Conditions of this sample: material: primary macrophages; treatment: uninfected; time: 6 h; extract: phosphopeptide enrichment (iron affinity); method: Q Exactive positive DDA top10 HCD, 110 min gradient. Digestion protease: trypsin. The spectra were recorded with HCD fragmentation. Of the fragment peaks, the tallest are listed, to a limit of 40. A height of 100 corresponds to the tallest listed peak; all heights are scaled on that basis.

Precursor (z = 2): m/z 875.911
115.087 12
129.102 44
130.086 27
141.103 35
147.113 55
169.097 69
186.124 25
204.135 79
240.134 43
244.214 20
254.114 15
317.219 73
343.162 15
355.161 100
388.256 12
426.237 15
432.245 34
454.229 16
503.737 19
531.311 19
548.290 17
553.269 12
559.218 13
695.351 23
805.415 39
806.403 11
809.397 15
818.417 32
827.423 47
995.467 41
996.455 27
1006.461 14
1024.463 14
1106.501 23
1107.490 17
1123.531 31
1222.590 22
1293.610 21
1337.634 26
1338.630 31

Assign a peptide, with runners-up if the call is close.
SSPAADVQGENFC[+57.0215]AAVK
Chance of being right: 0.99
Competing matches: none in contention

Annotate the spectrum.
y1-H2O 129.102 | y1-NH3 130.086 | y1 147.113 | internal PAA 240.134 | b3-H2O 254.114 | y3 317.219 | b4 343.162 | internal PAAD 355.161 | y4 388.256 | internal PAADV 454.229 | y5 548.290 | y10-H2O 2+ 553.269 | y6 695.351 | y7 809.397 | y9 995.467 | y10-NH3 1106.501 | y10 1123.531 | y11 1222.590 | y12 1337.634 | y12 M+1 1338.630

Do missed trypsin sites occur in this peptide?
No.

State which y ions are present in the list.
y1, y3, y4, y5, y6, y7, y9, y10, y11 and y12.

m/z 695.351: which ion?
Identity of m/z 695.351: y6 - the last 6 residues (FCAAVK), charge 1+.